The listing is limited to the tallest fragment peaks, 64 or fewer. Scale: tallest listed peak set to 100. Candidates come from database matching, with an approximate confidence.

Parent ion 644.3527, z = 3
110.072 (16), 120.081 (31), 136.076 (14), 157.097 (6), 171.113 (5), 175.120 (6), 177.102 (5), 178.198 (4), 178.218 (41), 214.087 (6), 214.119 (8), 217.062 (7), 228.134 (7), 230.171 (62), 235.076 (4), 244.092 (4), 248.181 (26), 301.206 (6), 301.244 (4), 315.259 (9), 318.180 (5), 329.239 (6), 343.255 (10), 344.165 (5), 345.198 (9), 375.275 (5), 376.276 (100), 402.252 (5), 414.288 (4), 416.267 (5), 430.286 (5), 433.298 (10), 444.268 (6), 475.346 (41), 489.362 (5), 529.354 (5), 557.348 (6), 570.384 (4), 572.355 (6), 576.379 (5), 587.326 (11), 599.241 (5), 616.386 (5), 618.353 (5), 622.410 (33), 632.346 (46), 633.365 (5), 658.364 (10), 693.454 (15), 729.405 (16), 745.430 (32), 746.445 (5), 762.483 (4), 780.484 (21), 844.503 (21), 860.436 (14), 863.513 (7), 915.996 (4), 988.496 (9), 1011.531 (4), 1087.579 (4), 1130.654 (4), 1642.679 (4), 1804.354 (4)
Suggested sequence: (+229.16)-TATEIVVQMAAANGIGR [fair, 80%]; (+229.16)-SAIETIVQMAAANGIGR [speculative, 10%]
Another sequence also explains some of the peaks.
Neutral mass: 1930.036 Da
Peak identities (first sequence): y1 (175.120), int AAA (214.119), int GIG (228.134), cleaved tag (230.171), b2 (402.252), y6 (587.326), b4 (632.346), y7 (658.364), y8 (729.405), b5 (745.430), b6 (844.503), y9 (860.436), y10 (988.496), y11 (1087.579)

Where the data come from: Sample source (organism): Mus musculus. Proteins were digested with trypsin. Instrument: LTQ Orbitrap Elite, HCD.